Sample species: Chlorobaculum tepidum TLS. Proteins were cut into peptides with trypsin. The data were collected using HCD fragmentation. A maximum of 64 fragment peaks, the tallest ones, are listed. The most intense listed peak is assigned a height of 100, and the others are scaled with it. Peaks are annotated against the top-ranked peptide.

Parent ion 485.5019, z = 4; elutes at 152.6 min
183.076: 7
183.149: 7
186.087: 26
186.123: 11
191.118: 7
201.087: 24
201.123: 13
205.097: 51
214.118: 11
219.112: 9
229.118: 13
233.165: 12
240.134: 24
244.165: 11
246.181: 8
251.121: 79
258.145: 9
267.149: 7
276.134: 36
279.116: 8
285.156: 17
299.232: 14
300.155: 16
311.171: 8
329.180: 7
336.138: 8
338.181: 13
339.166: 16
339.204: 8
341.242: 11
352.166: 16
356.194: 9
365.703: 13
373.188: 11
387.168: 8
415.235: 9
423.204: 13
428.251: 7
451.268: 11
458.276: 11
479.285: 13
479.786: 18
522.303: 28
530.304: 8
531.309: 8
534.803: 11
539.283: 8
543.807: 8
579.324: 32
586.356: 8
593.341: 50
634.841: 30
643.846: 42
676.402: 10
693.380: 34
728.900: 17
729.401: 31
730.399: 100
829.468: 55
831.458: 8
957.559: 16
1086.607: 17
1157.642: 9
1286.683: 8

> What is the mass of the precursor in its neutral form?
1937.978 Da, which is the difference m/z − 1.00728 multiplied by 4.

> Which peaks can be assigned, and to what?
338.181 [y2 +YR], 451.268 [y3 +L], 522.303 [y4 +A], 593.341 [y5 +A], 730.399 [y6 +H], 365.703 [y6 2+], 829.468 [y7 +V], 415.235 [y7 2+], 957.559 [y8 +K], 479.285 [y8 2+], 1086.607 [y9 +E], 543.807 [y9 2+], 1157.642 [y10 +A], 579.324 [y10 2+], 1286.683 [y11 +E], 643.846 [y11 2+], 693.380 [y12 2+ +V], 728.900 [y13 2+ +A], 279.116 [b2 +MF], 336.138 [b3 +G], 534.803 [y9-H2O 2+], 634.841 [y11-H2O 2+], 251.121 [a2], 183.076 [EA-H2O internal], 191.118 [FA-CO internal], 201.087 [EA internal], 201.123 [VE-CO internal], 205.097 [FG internal], 219.112 [FA internal], 229.118 [VE internal], 240.134 [EK-H2O internal], 258.145 [EK internal], 276.134 [GFA internal], 300.155 [AVE internal], 311.171 [AEK-H2O internal], 329.180 [AEK internal], 352.166 [FGF internal], 423.204 [FGFA internal], 428.251 [AEKV internal]

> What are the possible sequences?
1) MFGFAVEAEKVHAALYR, probability 99%

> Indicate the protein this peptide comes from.
Rubrerythrin (CT1327, Q8KCT4), residues 101 to 117.

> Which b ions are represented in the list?
b2 and b3.